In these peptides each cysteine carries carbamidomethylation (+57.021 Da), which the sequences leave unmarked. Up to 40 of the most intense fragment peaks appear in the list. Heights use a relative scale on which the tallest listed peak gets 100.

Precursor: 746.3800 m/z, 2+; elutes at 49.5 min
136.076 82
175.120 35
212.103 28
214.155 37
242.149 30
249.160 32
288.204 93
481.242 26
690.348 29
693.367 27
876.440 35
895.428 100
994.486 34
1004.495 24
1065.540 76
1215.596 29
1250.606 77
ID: QLGQAVSDFGQVSR (0.90)
PTMs: none | Mass error: -1.5 ppm
Peak labels: {"175.12": "y(1)", "214.16": "a(2)", "242.15": "b(2)", "481.24": "b(5)-NH3", "693.37": "y(6)", "895.43": "y(8)", "994.49": "y(9)", "1065.54": "y(10)", "1250.61": "y(12)"}

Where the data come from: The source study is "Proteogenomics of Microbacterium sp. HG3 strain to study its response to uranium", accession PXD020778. Biological source: Microbacterium sp. Sample conditions: strain: HG3. The protein sample was treated with trypsin for digestion. The instrument used was Q Exactive HF.